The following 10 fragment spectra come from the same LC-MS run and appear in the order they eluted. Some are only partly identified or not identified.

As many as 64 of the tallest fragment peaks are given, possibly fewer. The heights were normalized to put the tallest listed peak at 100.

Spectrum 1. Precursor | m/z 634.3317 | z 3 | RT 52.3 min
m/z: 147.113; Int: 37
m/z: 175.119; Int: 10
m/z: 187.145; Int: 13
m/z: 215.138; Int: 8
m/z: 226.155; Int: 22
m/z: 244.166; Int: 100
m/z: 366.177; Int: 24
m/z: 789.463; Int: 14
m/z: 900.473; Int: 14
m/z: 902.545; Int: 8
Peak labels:
| m/z | ion |
|---|---|
| 244.166 | y2 |
| 147.113 | y1 |
| 226.155 | y2-H2O |
| 900.473 | b8 |
Candidate sequences:
1. RYPGNQLAHC(+57.02)FSILPK, probability 60%
Observed mass: 1899.973 Da

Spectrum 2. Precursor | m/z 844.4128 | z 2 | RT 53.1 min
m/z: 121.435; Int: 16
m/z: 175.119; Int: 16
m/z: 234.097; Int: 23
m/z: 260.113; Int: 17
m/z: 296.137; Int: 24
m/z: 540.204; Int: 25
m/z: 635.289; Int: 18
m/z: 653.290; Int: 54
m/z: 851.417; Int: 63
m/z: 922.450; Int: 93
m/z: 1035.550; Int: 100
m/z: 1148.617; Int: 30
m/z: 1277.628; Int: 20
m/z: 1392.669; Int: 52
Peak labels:
| m/z | ion |
|---|---|
| 1035.550 | y9 |
| 922.450 | y8 |
| 851.417 | y7 |
| 653.290 | b6 |
| 1392.669 | y12 |
| 1148.617 | y10 |
| 540.204 | b5 |
| 296.137 | b3 |
| 635.289 | b6-H2O |
| 175.119 | y1 |
Candidate sequences:
1. GTHDELIAAQGAYWR, probability 90%
Modifications: none; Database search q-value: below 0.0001; Observed mass: 1686.811 Da; Stretches of unproven order: G1-H3, D4-E5, A9-W14

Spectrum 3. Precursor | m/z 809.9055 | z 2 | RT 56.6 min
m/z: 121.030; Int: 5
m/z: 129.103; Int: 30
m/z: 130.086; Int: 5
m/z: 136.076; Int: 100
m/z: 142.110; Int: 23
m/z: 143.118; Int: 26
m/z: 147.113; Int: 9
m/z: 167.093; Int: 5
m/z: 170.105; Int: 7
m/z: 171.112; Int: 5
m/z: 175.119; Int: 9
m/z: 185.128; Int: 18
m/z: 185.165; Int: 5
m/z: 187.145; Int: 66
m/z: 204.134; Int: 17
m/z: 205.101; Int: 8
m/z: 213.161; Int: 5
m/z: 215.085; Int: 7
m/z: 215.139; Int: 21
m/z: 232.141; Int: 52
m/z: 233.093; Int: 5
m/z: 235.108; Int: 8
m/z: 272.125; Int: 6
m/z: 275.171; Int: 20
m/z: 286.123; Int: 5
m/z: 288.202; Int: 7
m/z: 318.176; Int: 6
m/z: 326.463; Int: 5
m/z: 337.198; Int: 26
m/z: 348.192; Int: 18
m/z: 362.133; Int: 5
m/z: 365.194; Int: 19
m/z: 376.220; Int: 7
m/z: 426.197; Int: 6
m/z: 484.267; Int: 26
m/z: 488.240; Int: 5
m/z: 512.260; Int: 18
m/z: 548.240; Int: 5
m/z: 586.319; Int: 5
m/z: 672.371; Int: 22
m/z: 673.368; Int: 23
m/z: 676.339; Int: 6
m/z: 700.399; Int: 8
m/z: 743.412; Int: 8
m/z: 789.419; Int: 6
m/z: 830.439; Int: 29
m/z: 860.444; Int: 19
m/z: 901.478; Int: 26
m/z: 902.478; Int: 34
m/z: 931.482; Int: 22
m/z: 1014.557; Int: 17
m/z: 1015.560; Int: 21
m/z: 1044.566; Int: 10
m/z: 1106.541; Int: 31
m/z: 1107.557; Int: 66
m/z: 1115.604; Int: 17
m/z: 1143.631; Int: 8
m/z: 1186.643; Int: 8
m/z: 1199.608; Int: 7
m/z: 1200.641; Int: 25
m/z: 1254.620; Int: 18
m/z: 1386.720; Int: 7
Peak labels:
| m/z | ion |
|---|---|
| 129.103 | y1-H2O |
| 931.482 | y9 |
| 860.444 | y8 |
| 1115.604 | y11 |
| 1044.566 | y10 |
| 147.113 | y1 |
| 1186.643 | y12 |
| 205.101 | a2 |
| 1386.720 | y14 |
| 215.085 | b2-H2O |
| 318.176 | y3 |
| 789.419 | y7 |
| 130.086 | y1-NH3 |
| 286.123 | b3-H2O |
| 233.093 | b2 |
Candidate sequences:
1. MTAEAALAALKDDGNK, probability 90%
Modifications: none; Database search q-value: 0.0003; Observed mass: 1617.796 Da; Stretches of unproven order: M1-T2, A3-E4, L10-D13, G14-N15

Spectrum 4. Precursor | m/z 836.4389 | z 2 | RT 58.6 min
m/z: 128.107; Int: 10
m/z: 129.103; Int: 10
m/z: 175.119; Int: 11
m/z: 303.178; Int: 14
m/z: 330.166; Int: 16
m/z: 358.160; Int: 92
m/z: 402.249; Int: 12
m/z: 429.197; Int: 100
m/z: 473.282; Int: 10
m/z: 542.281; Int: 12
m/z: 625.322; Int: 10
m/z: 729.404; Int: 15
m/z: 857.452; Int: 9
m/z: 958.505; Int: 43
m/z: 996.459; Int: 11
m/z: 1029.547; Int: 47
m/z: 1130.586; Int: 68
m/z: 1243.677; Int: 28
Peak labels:
| m/z | ion |
|---|---|
| 429.197 | b4 |
| 358.160 | b3 |
| 1130.586 | y10 |
| 1029.547 | y9 |
| 958.505 | y8 |
| 1243.677 | y11 |
| 330.166 | a3 |
| 729.404 | y6 |
| 303.178 | y2 |
| 402.249 | y3 |
| 542.281 | b5 |
| 175.119 | y1 |
| 625.322 | b6-H2O |
| 473.282 | y4 |
| 857.452 | y7 |
Candidate sequences:
1. (+42.01)-TDVALTATQQQAVQR, probability 99%
Modifications: acetylation on the N-terminus; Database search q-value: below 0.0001; Observed mass: 1670.863 Da; Stretches of unproven order: T1-V3

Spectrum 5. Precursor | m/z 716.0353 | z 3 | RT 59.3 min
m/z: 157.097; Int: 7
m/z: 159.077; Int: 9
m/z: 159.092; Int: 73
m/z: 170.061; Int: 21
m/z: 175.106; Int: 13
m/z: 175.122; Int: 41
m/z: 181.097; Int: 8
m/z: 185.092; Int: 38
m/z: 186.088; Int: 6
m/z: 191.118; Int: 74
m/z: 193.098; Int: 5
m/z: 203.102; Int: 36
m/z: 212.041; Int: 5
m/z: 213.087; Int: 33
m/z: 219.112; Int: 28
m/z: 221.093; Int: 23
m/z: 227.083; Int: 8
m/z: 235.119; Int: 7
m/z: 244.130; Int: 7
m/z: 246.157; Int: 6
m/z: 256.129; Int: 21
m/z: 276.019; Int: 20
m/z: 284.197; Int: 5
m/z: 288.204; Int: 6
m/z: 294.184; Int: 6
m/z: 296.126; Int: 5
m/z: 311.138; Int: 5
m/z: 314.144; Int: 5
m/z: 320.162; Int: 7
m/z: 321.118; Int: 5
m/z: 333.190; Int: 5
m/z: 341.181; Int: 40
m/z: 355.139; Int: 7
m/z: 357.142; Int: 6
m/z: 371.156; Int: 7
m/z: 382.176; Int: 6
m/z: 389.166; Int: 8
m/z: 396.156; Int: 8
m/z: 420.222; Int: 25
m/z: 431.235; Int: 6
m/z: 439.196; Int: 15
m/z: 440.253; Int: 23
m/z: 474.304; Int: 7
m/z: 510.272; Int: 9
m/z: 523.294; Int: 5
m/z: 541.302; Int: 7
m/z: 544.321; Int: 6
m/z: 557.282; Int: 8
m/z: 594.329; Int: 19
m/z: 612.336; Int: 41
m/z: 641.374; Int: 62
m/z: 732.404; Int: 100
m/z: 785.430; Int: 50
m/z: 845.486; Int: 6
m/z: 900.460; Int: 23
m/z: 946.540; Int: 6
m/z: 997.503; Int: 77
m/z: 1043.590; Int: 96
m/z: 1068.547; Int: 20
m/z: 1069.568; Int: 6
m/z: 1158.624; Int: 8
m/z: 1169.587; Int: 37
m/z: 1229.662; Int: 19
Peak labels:
| m/z | ion |
|---|---|
| 997.503 | y10 |
| 191.118 | a2 |
| 641.374 | y6 |
| 785.430 | y8 |
| 175.122 | y1 |
| 612.336 | PDKVTA internal |
| 341.181 | PDK internal |
| 1169.587 | y12 |
| 219.112 | b2 |
| 440.253 | VPDK internal |
| 900.460 | y9 |
| 1068.547 | y11 |
| 439.196 | b4 |
| 320.162 | YGV internal |
| 541.302 | PDKVT internal |
| 246.157 | y2 |
| 544.321 | y5 |
| 382.176 | b3 |
| 431.235 | y4 |
| 357.142 | PDGS internal |
Candidate sequences:
1. AFYGVPDKVTAPDGSPINAAR, probability 99%
Modifications: none; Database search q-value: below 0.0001; Observed mass: 2145.084 Da; Stretches of unproven order: A1-F2, V5-V9, G14-S15, N18-A19

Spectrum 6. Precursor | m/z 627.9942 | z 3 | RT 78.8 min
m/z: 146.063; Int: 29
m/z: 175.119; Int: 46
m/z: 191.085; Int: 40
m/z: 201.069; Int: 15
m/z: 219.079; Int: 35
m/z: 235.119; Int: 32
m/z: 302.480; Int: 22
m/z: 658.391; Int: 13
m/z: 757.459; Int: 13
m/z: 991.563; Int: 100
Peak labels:
| m/z | ion |
|---|---|
| 991.563 | y9 |
| 175.119 | y1 |
| 191.085 | a2 |
| 219.079 | b2 |
| 235.119 | PH internal |
| 201.069 | b2-H2O |
| 757.459 | y7 |
| 658.391 | y6 |
Candidate sequences:
1. MSVGMQSAVPHVLAALDR, probability 90%
Modifications: none; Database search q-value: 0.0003; Observed mass: 1880.961 Da; Stretches of unproven order: M1-S2, V3-V9, P10-H11, L13-D17

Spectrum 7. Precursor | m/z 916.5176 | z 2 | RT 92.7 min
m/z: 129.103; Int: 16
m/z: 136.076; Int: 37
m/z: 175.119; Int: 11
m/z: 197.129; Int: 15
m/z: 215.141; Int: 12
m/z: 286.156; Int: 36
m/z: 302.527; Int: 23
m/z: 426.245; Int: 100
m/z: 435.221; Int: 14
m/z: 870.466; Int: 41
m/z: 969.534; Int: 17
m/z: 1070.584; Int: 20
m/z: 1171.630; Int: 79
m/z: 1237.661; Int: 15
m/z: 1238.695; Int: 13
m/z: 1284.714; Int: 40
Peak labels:
| m/z | ion |
|---|---|
| 426.245 | y4 |
| 1171.630 | y11 |
| 870.466 | y8 |
| 1284.714 | y12 |
| 136.076 | Y immonium |
| 1070.584 | y10 |
| 969.534 | y9 |
| 197.129 | b2-H2O |
| 435.221 | b4 |
| 215.141 | b2 |
| 175.119 | y1 |
Candidate sequences:
1. ITYGLLTTVTETLPPGR, probability 90%
Modifications: none; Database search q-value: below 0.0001; Observed mass: 1831.021 Da; Stretches of unproven order: I1-T2, Y3-G4, T10-L13, P14-G16

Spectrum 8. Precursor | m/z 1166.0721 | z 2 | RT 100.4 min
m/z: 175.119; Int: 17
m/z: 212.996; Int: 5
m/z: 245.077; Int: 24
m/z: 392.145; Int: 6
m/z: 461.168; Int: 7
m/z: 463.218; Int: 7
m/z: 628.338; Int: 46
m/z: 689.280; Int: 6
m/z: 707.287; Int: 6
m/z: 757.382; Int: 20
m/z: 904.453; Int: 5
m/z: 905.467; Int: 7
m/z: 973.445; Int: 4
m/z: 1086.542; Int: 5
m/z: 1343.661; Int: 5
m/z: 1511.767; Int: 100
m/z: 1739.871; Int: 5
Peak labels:
| m/z | ion |
|---|---|
| 1511.767 | y15 |
| 628.338 | y6 |
| 245.077 | b2 |
| 175.119 | y1 |
| 461.168 | b4-H2O |
| 463.218 | FSID internal |
| 707.287 | b6 |
| 689.280 | b6-H2O |
| 392.145 | b3 |
| 1739.871 | y17 |
| 1086.542 | y10 |
Candidate sequences:
1. DEFSIDIPAGTVIETDPAEGVR, probability 90%
Modifications: none; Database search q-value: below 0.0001; Observed mass: 2330.130 Da; Stretches of unproven order: D1-E2, S4-I5, P8-V12, I13-D16, P17-V21

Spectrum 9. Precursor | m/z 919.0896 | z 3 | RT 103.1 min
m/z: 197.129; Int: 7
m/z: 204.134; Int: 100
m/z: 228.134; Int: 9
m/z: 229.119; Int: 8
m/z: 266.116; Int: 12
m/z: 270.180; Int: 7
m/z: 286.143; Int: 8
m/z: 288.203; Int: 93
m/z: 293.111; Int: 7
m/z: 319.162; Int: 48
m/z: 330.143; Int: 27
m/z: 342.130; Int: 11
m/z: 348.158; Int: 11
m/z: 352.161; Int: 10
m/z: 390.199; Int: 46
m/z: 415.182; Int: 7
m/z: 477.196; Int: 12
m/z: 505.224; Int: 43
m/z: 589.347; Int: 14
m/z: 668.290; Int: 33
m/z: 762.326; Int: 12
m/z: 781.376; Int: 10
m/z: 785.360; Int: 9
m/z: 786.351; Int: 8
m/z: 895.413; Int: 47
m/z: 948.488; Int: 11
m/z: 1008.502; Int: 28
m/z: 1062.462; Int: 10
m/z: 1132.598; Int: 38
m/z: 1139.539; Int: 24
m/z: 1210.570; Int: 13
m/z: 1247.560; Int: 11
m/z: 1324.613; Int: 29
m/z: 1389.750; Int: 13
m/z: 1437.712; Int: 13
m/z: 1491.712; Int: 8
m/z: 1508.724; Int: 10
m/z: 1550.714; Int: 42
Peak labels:
| m/z | ion |
|---|---|
| 204.134 | y2 |
| 319.162 | y3 |
| 895.413 | y8 |
| 390.199 | y4 |
| 505.224 | y5 |
| 668.290 | y6 |
| 1324.613 | y12 |
| 1008.502 | y9 |
| 330.143 | PSY-H2O internal |
| 1139.539 | y10 |
| 1210.570 | y11 |
| 1437.712 | y13 |
| 477.196 | PSYE internal |
| 266.116 | b3-NH3 |
| 348.158 | PSY internal |
| 352.161 | b4-H2O |
| 1508.724 | y14 |
| 781.376 | y7 |
| 228.134 | LN internal |
| 229.119 | LD internal |
| 1491.712 | y14-NH3 |
| 415.182 | EGLD internal |
| 293.111 | YE internal |
Candidate sequences:
1. ANPSYEGLDYHALNAMLNLYDADGK, probability 90%
Modifications: none; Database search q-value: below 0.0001; Observed mass: 2754.247 Da; Stretches of unproven order: A1-H11, G24-K25

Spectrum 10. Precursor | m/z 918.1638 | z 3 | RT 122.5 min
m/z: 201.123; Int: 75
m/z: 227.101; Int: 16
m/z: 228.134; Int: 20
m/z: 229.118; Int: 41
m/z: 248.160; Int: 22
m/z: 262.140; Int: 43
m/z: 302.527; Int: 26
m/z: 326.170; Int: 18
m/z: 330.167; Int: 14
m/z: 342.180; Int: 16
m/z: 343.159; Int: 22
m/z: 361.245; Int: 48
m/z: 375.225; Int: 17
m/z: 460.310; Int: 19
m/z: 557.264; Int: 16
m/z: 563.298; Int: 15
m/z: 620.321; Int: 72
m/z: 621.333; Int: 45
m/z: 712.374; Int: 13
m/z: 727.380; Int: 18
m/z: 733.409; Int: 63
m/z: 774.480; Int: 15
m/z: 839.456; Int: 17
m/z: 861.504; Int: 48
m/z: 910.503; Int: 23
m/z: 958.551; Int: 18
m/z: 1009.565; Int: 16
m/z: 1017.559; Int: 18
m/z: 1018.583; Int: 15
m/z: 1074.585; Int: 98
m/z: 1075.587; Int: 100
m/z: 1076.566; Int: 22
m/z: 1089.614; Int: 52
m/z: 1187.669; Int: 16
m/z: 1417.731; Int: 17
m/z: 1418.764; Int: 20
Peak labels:
| m/z | ion |
|---|---|
| 1075.587 | y11 13C |
| 1074.585 | y11 |
| 620.321 | y6 |
| 733.409 | y7 |
| 262.140 | y2 |
| 910.503 | b10 |
| 343.159 | DIN internal |
| 228.134 | IGG internal |
| 1017.559 | y10 |
| 375.225 | y3 |
| 839.456 | b9 |
| 342.180 | LGGN internal |
| 1009.565 | b11 |
| 1187.669 | y12 |
| 563.298 | y5 |
| 330.167 | TLD internal |
Candidate sequences:
1. ALIGGQAEVAVVDINDLGGNILGSTLDK, probability 90%
Modifications: none; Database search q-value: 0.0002; Observed mass: 2751.470 Da; Stretches of unproven order: A1-V9, V12-D16, G19-I21, S24-T25, D27-K28

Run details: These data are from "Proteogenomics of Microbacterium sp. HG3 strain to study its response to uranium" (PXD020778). Origin (species): Microbacterium sp. The study examines the proteome of Microbacterium sp. HG3 exposed to 10 µM uranyl nitrate compared with unexposed control cultures. Samples were taken 30 min, 4 h and 24 h after exposure, and spectra were searched against a protein database derived from the strain's complete genome. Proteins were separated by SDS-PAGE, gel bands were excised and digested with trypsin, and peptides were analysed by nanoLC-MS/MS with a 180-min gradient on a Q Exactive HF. The sample: strain: HG3. Cleaved with trypsin. Instrument of acquisition: Q Exactive HF.